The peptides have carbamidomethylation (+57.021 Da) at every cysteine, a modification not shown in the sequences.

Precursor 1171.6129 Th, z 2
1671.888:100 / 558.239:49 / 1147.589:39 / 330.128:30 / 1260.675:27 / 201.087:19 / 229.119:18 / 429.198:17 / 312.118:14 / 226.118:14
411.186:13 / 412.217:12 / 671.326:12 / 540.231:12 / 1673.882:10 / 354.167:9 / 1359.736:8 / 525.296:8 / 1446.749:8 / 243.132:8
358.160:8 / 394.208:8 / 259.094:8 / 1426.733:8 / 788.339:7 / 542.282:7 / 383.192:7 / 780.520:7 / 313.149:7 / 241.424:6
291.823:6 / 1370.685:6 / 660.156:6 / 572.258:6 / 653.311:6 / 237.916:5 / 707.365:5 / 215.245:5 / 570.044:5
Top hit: EAEVEIPQSVLP(+15.99)DQVFEAVVK
Probability: 35%
Observed mass: 2341.211 Da
Explained peaks: 201.087 b2, 226.118 PQ internal, 229.119 EV internal, 243.132 EI internal, 312.118 b3-18, 313.149 PQS internal, 330.128 b3, 358.160 EVE internal, 411.186 b4-18, 412.217 PQSV internal, 429.198 b4, 540.231 b5-18, 558.239 b5, 653.311 b6-18, 671.326 b6, 1147.589 y10, 1260.675 y11, 1359.736 y12, 1671.888 y15

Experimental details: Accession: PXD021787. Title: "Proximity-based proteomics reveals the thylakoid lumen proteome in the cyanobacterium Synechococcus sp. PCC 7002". Species listed for the study: Synechococcus sp. and Picosynechococcus sp. PCC 7002. Sample conditions: strain: PCC 7002; material: cells; medium: A+ medium, 37 °C, continuous light; treatment: biotin-phenol 2.5 mM 30 min then H2O2 10 mM 1 min (APEX2 labelling); extract: streptavidin enrichment of biotinylated proteins, on-bead trypsin digest. Digestion enzyme: trypsin. The data come from Q Exactive HF-X. Where isotope peaks gave a fragment's charge, it was converted to its singly charged m/z.